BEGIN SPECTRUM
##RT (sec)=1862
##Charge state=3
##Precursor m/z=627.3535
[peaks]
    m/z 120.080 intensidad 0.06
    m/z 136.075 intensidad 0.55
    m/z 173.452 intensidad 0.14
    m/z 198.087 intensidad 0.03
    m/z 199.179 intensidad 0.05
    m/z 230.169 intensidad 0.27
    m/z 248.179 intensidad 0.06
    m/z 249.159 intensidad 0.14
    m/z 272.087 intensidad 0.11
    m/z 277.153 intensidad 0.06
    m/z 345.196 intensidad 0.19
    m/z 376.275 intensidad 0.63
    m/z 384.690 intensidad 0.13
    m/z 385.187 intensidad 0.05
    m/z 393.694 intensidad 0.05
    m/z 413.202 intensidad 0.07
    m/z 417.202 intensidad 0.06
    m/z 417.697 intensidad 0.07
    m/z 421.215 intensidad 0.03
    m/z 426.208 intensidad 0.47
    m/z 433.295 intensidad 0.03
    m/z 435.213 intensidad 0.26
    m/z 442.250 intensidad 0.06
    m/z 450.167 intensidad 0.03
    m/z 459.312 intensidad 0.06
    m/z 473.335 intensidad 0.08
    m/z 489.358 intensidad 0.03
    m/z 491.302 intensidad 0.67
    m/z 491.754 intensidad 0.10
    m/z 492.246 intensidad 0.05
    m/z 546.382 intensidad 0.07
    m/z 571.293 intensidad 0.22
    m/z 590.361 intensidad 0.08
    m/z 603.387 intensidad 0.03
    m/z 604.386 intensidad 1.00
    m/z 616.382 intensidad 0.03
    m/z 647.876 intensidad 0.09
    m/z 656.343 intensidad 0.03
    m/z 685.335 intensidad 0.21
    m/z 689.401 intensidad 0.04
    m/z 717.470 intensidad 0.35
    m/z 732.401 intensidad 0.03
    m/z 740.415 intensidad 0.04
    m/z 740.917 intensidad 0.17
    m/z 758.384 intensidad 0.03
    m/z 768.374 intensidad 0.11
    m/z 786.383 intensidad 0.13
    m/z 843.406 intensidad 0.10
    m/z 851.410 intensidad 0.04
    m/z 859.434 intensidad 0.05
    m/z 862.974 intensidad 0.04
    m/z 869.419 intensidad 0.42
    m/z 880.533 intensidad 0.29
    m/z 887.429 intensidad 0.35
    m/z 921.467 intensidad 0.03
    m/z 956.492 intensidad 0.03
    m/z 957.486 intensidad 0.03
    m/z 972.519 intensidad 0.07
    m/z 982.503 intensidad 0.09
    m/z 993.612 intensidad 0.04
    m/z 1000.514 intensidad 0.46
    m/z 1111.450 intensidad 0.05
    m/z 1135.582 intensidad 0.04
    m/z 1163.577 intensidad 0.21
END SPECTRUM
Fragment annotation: 376.275 is y1; 491.302 is y2; 604.386 is y3; 717.470 is y4; 880.533 is y5; 993.612 is y6; 345.196 is b1; 442.250 is b2; 571.293 is b3; 685.335 is b4; 786.383 is b5; 887.429 is b6; 1000.514 is b7; 1163.577 is b8; 768.374 is b5-H2O; 869.419 is b6-H2O; 982.503 is b7-H2O; 758.384 is a5; 859.434 is a6; 972.519 is a7; 1135.582 is a8; 249.159 is int LY-CO; 277.153 is int LY; 136.075 is immonium Y; 230.169 is intact tag
Assignment: [TMT6plex]-DPENTTLYILDK[TMT6plex]
Confidence in the match: very high
Mods: a TMT 6/10/11-plex tag on the N-terminus and a TMT 6/10/11-plex tag on K12
Formula: C79[13C]8H140N16[15N]2O27
Monoisotopic mass: 1879.0344 Da
Precursor mass error: +2.2 ppm
Bond coverage: 11 of 11
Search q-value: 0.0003
Measured neutral mass: 1879.039 Da

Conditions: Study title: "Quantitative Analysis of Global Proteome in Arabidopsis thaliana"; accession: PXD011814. The sample was obtained from Arabidopsis thaliana. Digestion of the proteins employed trypsin. Spectra were acquired by HCD fragmentation; the instrument was Q Exactive.